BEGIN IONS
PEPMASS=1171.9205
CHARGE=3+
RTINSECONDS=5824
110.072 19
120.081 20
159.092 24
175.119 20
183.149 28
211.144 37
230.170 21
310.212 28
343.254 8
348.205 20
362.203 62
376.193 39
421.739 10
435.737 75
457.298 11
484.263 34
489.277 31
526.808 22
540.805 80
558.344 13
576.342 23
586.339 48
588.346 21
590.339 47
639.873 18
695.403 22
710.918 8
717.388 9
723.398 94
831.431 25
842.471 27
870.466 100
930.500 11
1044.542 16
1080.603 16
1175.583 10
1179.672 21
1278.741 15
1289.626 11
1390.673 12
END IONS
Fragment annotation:
175.119  y1 +R
376.193  y3 +SN
489.277  y4 +I
588.346  y5 +V
717.388  y6 +E
831.431  y7 +N
930.500  y8 +V
1044.542  y9 +N
1175.583  y10 +M
1289.626  y11 +N
1390.673  y12 +T
343.254  b1 +(tmt)-L
457.298  b2 +N
586.339  b3 +E
723.398  b4 +H
362.203  b4++
870.466  b5 +F
435.737  b5++
484.263  b6++ +P
1080.603  b7 +L
540.805  b7++
1179.672  b8 +V
590.339  b8++
1278.741  b9 +V
639.873  b9++
558.344  a3
695.403  a4
842.471  a5
183.149  internal PL-CO
211.144  internal PL
310.212  internal PLV
110.072  Imm-H
120.081  Imm-F
159.092  Imm-W
230.170  tag ion
Ranking:
- (tmt)-LNEHFPLVVWQTGSGTQTNMNVNEVISNR | confident, 99%
Precursor error: -7.9 ppm | Explained intensity: 93% | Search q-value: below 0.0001 | Measured neutral mass: 3512.740 Da

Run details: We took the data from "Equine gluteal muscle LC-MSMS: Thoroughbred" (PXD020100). The sample originates from Equus caballus. Peptides were generated by digestion with trypsin. The instrument in this experiment was Q Exactive HF.